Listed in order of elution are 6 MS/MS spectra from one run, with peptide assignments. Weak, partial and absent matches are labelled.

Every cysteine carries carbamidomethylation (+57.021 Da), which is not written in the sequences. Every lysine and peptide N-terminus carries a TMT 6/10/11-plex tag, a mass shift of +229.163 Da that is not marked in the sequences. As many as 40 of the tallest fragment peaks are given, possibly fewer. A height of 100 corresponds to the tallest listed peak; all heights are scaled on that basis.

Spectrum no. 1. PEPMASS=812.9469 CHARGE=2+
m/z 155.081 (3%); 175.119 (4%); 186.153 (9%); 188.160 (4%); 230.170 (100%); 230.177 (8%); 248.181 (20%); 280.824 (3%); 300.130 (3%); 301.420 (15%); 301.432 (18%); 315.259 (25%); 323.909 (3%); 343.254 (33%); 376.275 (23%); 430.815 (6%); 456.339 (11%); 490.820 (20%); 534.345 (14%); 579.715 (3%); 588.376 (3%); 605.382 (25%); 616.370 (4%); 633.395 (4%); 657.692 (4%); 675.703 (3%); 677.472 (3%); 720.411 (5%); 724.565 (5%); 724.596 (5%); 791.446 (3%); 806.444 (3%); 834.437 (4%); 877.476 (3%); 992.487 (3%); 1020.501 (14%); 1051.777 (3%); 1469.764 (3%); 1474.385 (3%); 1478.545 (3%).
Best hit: not identified

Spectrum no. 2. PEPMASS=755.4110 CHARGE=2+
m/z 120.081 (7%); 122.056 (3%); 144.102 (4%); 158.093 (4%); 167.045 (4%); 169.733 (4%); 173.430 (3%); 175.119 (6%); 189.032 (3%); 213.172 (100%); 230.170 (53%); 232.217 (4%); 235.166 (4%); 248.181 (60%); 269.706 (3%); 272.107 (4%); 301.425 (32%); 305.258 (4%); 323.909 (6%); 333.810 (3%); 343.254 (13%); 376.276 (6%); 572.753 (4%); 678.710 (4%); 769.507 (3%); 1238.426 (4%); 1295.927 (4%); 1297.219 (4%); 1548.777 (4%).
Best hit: unidentified

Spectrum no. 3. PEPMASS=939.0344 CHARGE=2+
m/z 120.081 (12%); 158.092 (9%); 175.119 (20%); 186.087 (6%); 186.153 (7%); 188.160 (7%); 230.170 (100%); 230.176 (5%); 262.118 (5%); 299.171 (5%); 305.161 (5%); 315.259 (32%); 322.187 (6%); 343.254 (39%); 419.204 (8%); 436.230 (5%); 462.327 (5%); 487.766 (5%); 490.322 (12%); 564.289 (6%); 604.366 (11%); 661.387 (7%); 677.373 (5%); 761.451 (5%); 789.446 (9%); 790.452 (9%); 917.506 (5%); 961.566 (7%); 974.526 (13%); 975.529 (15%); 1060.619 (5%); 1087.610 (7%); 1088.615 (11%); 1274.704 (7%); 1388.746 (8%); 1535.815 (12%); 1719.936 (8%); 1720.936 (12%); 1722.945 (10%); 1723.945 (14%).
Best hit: unassigned

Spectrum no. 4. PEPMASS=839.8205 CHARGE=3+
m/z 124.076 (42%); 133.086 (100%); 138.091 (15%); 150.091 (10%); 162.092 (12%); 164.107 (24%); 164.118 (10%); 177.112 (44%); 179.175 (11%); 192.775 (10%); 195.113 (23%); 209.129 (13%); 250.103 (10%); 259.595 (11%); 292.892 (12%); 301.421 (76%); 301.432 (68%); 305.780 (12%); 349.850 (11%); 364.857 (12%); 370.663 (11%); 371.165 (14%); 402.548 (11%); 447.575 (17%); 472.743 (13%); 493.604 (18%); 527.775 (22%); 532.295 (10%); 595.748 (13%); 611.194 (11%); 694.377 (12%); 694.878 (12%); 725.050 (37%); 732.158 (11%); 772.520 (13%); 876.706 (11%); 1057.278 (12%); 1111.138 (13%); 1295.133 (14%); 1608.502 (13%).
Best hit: none found

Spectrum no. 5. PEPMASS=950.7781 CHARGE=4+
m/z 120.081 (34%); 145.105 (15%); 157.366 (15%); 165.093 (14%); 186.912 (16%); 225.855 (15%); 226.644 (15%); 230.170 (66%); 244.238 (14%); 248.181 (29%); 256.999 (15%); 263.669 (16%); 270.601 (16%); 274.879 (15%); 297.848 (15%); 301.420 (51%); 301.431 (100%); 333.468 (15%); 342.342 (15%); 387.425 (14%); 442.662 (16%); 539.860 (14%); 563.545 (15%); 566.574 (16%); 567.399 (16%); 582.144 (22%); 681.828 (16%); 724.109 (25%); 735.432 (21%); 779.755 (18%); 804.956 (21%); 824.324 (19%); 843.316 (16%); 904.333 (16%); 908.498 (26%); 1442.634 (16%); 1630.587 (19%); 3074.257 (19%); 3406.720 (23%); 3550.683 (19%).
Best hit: not identified

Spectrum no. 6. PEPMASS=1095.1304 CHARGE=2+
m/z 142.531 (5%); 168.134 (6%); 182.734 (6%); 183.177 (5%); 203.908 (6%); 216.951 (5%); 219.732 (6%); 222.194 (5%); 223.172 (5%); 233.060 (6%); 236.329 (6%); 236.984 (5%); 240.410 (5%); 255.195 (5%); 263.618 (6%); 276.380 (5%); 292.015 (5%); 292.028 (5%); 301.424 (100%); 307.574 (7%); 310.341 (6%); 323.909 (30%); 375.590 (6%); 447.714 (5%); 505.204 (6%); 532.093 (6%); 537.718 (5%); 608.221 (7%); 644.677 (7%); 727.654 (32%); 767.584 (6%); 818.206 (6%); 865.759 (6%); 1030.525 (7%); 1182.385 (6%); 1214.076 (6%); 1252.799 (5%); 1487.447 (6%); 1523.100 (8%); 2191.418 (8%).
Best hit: unknown

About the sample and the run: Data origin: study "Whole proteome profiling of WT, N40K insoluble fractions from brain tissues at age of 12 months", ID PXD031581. The sample was taken from Mus musculus. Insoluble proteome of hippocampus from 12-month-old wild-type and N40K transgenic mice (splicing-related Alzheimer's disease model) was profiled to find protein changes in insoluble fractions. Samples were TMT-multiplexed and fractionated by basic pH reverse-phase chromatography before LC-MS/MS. The sample: run type: fraction series; material: hippocampus; time: 12 months of age; extract: RIPA-insoluble fraction (8 M urea, 2% SDS); tmt mix: wild type and N40K transgenic; fraction: 32. The protease here was trypsin. Instrument: Q Exactive HF; fragmentation: HCD.